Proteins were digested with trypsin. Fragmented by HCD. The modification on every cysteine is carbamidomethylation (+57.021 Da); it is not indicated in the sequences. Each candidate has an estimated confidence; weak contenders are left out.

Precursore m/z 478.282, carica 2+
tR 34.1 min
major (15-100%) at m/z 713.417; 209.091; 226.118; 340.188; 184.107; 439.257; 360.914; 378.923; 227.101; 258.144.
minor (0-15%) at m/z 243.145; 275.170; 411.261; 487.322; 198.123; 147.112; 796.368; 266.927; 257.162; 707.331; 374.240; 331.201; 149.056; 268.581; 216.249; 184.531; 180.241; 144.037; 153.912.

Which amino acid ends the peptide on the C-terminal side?
Lysine, i.e. K.

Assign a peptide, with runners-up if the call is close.
NKPELVQK
Reliability: 99%

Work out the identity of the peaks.
713.417 is y6+ | 209.091 is int(PE-H2O) | 226.118 is b2-NH3+ | 340.188 is int(PEL) | 439.257 is int(PELV) | 227.101 is int(PE) | 258.144 is y2-NH3+ | 243.145 is b2+ | 275.170 is y2+ | 487.322 is y4+ | 147.112 is y1+ | 257.162 is y2-H2O+ | 374.240 is y3+

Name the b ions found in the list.
b2.

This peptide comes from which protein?
Thiamine pyrimidine synthase (B9G79_09005, A0A1Z3N893, Bdellovibrio bacteriovorus), residues 217 to 224.

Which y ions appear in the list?
y1, y2, y3, y4 and y6.